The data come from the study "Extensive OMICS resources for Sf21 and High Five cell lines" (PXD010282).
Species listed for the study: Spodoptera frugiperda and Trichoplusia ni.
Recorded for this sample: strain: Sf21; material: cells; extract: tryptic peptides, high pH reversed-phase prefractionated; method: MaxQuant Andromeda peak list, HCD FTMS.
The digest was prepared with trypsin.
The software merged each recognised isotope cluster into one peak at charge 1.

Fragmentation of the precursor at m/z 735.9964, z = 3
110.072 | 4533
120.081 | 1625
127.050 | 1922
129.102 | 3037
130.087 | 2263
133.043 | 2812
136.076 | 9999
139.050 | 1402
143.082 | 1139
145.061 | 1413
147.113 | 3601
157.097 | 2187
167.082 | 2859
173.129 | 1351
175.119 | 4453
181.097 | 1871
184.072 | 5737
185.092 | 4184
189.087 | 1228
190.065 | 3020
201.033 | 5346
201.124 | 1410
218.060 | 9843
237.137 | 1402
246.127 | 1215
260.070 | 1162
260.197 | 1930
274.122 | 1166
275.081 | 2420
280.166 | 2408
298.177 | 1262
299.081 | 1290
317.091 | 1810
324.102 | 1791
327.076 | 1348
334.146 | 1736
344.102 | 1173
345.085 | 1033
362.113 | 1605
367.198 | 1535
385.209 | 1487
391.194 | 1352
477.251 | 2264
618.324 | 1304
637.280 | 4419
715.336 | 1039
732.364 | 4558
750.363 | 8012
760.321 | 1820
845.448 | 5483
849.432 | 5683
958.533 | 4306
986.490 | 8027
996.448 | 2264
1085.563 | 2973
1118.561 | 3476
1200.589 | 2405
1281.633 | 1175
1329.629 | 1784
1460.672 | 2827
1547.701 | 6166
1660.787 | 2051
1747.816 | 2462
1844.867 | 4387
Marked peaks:
147.113  y1
260.197  y2
477.251  y4
637.280  y5
750.363  y6
849.432  y7
986.490  y8
1085.563  y9
1200.589  y10
1329.629  y11
1460.672  y12
1547.701  y13
1660.787  y14
1747.816  y15
1844.867  y16
218.060  b2
275.081  b3
362.113  b4
129.102  y1-H2O
130.087  y1-NH3
344.102  b4-H2O
190.065  a2
127.050  int(GS-H2O)
145.061  int(GS)
157.097  int(SP-CO)
167.082  int(SP-H2O)
173.129  int(SL-CO)
185.092  int(SP)
201.124  int(SL)
237.137  int(VH)
246.127  int(LC(cam)-CO)
274.122  int(LC(cam))
280.166  int(PSL-H2O)
298.177  int(PSL)
385.209  int(SPSL)
110.072  immonium H
133.043  immonium C(cam)
Peptide: GC(cam)GSPSLSMEDVHVLC(cam)GC(cam)IK (prob. 99%)
Mods: carbamidomethylation on C2, carbamidomethylation on C16 and carbamidomethylation on C18; Chemical formula: C89H148N26O31S4; Error: -0.6 ppm; Bond coverage: 17 of 19; Protein match: Rac GTPase-activating protein 1 (LOC118269484, A0A9R0EK64); Location: 437-456; Species: Spodoptera frugiperda; Neutral mass: 2204.967 Da; Stretches of unproven order: G1-C2, G17-C18